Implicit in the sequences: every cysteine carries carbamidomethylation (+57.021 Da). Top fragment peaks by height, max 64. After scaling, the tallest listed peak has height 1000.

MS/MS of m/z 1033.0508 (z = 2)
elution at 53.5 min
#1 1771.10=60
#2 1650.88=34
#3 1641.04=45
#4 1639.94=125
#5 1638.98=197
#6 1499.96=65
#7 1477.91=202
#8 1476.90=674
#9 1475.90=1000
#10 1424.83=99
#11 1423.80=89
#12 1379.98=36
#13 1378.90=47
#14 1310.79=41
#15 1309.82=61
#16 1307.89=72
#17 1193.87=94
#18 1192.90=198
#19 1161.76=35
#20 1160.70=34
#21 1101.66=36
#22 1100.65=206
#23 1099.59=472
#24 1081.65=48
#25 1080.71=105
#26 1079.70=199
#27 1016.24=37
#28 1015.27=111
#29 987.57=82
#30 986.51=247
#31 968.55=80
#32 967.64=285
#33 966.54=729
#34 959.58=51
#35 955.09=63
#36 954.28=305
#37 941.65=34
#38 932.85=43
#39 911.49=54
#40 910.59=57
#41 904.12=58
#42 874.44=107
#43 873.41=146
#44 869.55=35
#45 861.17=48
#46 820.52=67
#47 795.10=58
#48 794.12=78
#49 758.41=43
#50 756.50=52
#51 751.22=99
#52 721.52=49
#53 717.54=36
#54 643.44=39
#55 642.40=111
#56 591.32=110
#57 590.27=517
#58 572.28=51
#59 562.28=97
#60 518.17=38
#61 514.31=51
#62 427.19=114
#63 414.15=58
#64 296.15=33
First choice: TGHMYPADILPLNPEAVVK
Assignment confidence: 90%
Chemical formula: C94H149N23O27S
Calculated monoisotopic mass: 2064.0714 Da
Cleavages seen: 13 of 18
Protein's organism: Trypanosoma brucei
Residues the ladder does not order: T1-G2, P14-V17, V18-K19
Labelled peaks:
296.15	b3
427.19	b4
562.28	a5
572.28	b5-H2O
590.27	b5
591.32	b5 isotope
642.40	y6
643.44	y6 isotope
756.50	y7
758.41	b7
869.55	y8
873.41	b8
910.59	b17^2+
954.28	y17^2+
966.54	y9
967.64	y9 isotope
986.51	b9
987.57	b9 isotope
1079.70	y10
1080.71	y10 isotope
1099.59	b10
1100.65	b10 isotope
1192.90	y11
1193.87	y11 isotope
1307.89	y12
1309.82	b12
1310.79	b12 isotope
1378.90	y13
1379.98	y13 isotope
1423.80	b13
1475.90	y14
1476.90	y14 isotope
1638.98	y15
1639.94	y15 isotope

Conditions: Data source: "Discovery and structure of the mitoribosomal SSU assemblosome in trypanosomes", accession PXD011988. Sample species: Trypanosoma brucei brucei TREU927. Recorded for this sample: strain: TREU927; material: affinity-purified mitoribosomal small subunit assembly intermediate. Cleaved with trypsin. The measurements were made on LTQ Orbitrap Elite. The fragment scans are low resolution (about ±0.5 m/z).